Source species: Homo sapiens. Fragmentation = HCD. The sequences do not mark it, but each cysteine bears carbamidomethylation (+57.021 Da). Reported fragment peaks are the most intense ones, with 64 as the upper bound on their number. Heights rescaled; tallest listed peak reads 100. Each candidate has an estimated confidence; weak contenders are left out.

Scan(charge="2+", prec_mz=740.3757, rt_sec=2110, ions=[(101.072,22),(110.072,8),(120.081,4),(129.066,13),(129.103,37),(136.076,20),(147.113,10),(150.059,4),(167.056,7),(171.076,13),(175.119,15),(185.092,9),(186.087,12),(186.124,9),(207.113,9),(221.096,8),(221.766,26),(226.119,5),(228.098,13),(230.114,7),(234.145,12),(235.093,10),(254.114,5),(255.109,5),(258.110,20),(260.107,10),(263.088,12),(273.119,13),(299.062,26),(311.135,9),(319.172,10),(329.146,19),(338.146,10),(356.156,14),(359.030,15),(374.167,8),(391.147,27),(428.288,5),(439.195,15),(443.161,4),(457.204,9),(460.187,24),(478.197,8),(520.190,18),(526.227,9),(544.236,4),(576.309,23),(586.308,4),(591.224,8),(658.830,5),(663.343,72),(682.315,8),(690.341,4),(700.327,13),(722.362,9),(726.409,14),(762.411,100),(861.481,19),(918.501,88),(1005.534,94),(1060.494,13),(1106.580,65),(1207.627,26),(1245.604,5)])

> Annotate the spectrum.
y1 at 175.119, y3 at 319.172, y6 at 576.309, y7 at 663.343, y8 at 762.411, y9 at 861.481, y10 at 918.501, y11 at 1005.534, y12 at 1106.580, y13 at 1207.627, b2 at 129.066, b3 at 186.087, b4 at 273.119, b5 at 374.167, b4-H2O at 255.109, b5-H2O at 356.156, b6-H2O at 457.204, b7-H2O at 544.236, b9-H2O at 700.327, a2 at 101.072

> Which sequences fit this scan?
GAGSTTSGVVSGSLGSR, very high, 99%

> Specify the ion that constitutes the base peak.
m/z: 762.411 | Ion: y8 | Description: the last 8 residues (VSGSLGSR), charge 1+

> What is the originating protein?
E3 ubiquitin-protein ligase HUWE1 (HUWE1, Q7Z6Z7), residues 1849 to 1865.

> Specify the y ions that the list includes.
y1, y3, y6, y7, y8, y9, y10, y11, y12 and y13.

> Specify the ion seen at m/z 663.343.
m/z 663.343 is identified as y7, representing the last 7 residues (SGSLGSR), charge 1+.